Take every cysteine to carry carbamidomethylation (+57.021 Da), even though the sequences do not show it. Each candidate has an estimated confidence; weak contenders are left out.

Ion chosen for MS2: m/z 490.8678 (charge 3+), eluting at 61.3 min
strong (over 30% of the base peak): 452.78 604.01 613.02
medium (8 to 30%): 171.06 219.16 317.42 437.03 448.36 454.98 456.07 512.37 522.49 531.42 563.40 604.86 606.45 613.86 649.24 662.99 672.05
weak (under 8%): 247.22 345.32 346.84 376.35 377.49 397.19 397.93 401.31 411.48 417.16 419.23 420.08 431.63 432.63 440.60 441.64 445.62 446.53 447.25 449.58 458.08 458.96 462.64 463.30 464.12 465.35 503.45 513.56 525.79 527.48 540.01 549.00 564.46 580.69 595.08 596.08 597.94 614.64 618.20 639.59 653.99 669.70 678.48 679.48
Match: DMYSFLEDMGLK with a sodium ion in place of a proton (+21.982 Da); the site is not settled
Confidence in the match: 90%
Source protein: Alpha-2-macroglobulin (A2M, P01023)
Location: 665-676
Observed mass: 1469.582 Da
Explained peaks:
317.42 → y(3)
448.36 → y(4)
563.40 → y(5)
531.42 → y(9) 2+
613.02 → y(10) 2+
247.22 → b(2)
454.98 → b(7) 2+
512.37 → b(8) 2+
606.45 → b(10) 2+
662.99 → b(11) 2+
522.49 → y(9)-H2O 2+
604.01 → y(10)-H2O 2+
219.16 → a(2)
564.46 → y(5) isotope

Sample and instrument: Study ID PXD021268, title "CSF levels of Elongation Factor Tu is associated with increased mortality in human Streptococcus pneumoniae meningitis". Source species: Homo sapiens. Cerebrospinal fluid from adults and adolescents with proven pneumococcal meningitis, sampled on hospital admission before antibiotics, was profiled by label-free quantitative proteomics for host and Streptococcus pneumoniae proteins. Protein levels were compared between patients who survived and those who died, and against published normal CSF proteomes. Sample details: material: cerebrospinal fluid; clinical group: pneumococcal meningitis; time: hospital admission, before antibiotics. The proteins underwent trypsin digestion. Instrument: LTQ Orbitrap; fragmentation: CID. Low-resolution MS/MS; allow 0.5 m/z on fragment masses.